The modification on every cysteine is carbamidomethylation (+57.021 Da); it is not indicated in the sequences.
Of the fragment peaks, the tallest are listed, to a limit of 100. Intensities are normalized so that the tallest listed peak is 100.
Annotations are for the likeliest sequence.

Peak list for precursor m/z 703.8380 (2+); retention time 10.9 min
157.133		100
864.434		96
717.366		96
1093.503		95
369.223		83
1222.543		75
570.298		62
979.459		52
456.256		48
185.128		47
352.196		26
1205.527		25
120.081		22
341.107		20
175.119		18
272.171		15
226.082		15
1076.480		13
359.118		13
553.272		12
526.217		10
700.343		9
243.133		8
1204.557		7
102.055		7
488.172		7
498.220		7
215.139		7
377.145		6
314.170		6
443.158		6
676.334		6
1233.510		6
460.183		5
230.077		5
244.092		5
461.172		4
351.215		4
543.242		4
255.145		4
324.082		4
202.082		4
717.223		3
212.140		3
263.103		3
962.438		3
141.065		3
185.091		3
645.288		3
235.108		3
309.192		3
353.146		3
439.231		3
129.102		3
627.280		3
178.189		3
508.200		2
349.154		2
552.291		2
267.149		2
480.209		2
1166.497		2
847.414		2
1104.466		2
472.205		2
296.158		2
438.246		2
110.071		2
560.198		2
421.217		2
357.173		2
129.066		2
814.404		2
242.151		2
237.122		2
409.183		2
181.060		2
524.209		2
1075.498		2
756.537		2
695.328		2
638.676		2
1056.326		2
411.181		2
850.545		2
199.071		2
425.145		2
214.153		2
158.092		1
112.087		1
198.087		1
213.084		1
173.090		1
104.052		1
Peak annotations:
175.119 → y1
272.171 → y2
369.223 → y3
456.256 → y4
570.298 → y5
717.366 → y6
864.434 → y7
979.459 → y8
1093.503 → y9
1222.543 → y10
185.128 → b2
314.170 → b3
543.242 → b5
158.092 → y1-NH3
255.145 → y2-NH3
351.215 → y3-H2O
352.196 → y3-NH3
438.246 → y4-H2O
439.231 → y4-NH3
552.291 → y5-H2O
553.272 → y5-NH3
700.343 → y6-NH3
847.414 → y7-NH3
962.438 → y8-NH3
1075.498 → y9-H2O
1076.480 → y9-NH3
1205.527 → y10-NH3
296.158 → b3-H2O
526.217 → b5-NH3
157.133 → a2
695.328 → p-NH3++
185.091 → SP internal
202.082 → NS internal
215.139 → LE-CO internal
226.082 → EN-H2O internal
230.077 → ND internal
235.108 → DF-CO internal
243.133 → LE internal
244.092 → EN internal
263.103 → DF internal
341.107 → END-H2O internal
357.173 → LEN internal
359.118 → END internal
377.145 → NDF internal
409.183 → FFN internal
472.205 → LEND internal
524.209 → NDFF internal
102.055 → Imm-E
112.087 → Imm-R-NH3
120.081 → Imm-F
Proposed peptide: ALENDFFNSPPR
Confidence in the match: 0.99
Modified residues: none | Calculated mass: 1405.6626 Da | Matched intensity: 89%

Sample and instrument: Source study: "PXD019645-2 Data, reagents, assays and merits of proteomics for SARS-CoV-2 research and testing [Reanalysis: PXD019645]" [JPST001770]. Digestion of the proteins employed trypsin. Measurements were performed with Orbitrap Fusion Lumos as the instrument.